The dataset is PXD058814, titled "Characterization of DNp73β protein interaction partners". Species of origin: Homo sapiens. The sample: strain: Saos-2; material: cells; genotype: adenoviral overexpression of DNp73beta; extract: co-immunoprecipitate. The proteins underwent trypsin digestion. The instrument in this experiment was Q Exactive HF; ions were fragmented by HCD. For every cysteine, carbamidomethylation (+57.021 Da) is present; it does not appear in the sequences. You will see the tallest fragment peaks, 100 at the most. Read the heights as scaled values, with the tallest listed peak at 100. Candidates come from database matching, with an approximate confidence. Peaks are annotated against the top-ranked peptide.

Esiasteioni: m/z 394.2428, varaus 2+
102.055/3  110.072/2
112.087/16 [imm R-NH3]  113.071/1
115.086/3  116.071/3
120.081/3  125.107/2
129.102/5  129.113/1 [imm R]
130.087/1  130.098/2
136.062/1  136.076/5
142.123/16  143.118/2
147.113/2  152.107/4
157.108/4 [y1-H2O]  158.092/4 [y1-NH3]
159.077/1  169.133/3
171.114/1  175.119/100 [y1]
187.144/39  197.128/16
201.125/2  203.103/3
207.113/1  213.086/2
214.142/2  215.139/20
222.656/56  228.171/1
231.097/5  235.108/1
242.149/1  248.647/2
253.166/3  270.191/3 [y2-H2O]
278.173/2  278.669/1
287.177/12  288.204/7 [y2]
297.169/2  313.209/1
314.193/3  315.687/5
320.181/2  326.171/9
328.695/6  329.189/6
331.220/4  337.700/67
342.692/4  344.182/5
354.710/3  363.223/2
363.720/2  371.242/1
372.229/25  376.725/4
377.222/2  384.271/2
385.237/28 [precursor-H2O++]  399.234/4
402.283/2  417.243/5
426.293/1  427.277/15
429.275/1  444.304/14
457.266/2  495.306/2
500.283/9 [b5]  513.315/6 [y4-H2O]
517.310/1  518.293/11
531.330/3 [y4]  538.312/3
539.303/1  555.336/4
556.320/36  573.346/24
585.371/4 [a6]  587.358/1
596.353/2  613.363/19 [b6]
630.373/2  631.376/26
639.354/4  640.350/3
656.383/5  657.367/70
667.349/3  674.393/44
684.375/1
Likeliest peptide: KGADKLR
Probability correct: 0.35